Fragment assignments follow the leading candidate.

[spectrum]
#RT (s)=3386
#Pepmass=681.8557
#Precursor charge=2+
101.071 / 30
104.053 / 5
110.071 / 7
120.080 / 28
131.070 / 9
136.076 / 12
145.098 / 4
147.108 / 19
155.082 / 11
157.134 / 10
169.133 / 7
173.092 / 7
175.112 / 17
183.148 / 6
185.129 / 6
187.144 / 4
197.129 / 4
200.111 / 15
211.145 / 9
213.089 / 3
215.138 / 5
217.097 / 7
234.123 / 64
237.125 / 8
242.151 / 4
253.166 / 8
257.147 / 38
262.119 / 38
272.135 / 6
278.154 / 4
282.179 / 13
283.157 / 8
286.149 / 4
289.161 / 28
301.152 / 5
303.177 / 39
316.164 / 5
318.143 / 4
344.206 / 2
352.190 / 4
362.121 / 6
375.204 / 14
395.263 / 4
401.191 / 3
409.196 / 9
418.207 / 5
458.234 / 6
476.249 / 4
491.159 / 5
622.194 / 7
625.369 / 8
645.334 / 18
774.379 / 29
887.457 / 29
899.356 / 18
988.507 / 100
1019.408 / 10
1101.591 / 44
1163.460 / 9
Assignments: y2 (303.177), y3 (418.207), y5 (645.334), y6 (774.379), y7 (887.457), y8 (988.507), y9 (1101.591), b2 (262.119), b3 (375.204), b4 (476.249), y2-17 (286.149), b4-18 (458.234), a2 (234.123), internal IT-28 (187.144), internal IT-18 (197.129), internal IT (215.138), imm. Q (101.071), imm. F (120.080)
Best candidate: NFITLENLDQR (prob. 0.99)
Modifications: none
Molecular formula: C59H95N17O20
Mass error: +2.1 ppm
Share of listed intensity explained: 56%
Bonds covered: 7 of 10
Order not fixed by the main ion series: N1-F2, N7-L8, Q10-R11

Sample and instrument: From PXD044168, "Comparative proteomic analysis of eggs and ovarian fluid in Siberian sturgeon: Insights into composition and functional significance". The sample was prepared from Acipenser baerii. Cleaved with trypsin. Data acquired on Orbitrap Exploris 480.